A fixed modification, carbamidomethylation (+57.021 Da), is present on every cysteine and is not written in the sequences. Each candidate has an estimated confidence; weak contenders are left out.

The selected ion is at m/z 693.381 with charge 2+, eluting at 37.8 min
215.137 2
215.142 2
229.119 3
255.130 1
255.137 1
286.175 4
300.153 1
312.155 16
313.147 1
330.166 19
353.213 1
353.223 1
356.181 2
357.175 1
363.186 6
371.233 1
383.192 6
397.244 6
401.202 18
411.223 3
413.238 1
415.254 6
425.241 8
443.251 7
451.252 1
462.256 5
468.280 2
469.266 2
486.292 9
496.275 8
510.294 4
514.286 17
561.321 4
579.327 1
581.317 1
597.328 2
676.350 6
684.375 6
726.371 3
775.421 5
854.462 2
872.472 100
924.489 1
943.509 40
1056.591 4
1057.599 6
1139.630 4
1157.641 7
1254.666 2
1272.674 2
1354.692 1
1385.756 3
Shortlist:
1) LDTLAPVDVVSEK	0.99
Modifications: none
Monoisotopic mass: 1384.7450 Da
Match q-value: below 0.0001
Protein match: TonB-dependent outer membrane receptor (CCNA_01738, A0A0H3C848)
Taxon: Caulobacter vibrioides
Measured neutral mass: 1384.747 Da
Matched peaks: 872.472 [y8+]; 943.509 [y9+]; 330.166 [b3+]; 401.202 [int(DTLA)]; 514.286 [b5+]; 312.155 [b3-H2O+]; 486.292 [a5+]; 496.275 [b5-H2O+]; 425.241 [b4-H2O+]; 1157.641 [y11+]; 443.251 [b4+]; 684.375 [parent-H2O++]; 363.186 [y3+]; 383.192 [int(APVD)]; 676.350 [y6+]; 415.254 [a4+]; 775.421 [y7+]; 462.256 [y4+]; 286.175 [int(TLA)]; 1139.630 [y11-H2O+]; 561.321 [y5+]; 1056.591 [y10+]; 510.294 [int(PVDVV)]; 1385.756 [parent+]; 411.223 [int(PVDV)]; 229.119 [b2+]; 215.137 [int(TL)]; 854.462 [y8-H2O+]; 1272.674 [y12+]; 597.328 [int(PVDVVS)]; 1254.666 [y12-H2O+]; 579.327 [y11++]; 413.238 [int(VDVV)]

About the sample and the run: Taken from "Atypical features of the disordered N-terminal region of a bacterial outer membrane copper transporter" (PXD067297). Source organism: Caulobacter vibrioides NA1000. Conditions of this sample: strain: NA1000; medium: PYE. The peptides result from digestion with trypsin. The spectra were recorded on timsTOF Pro.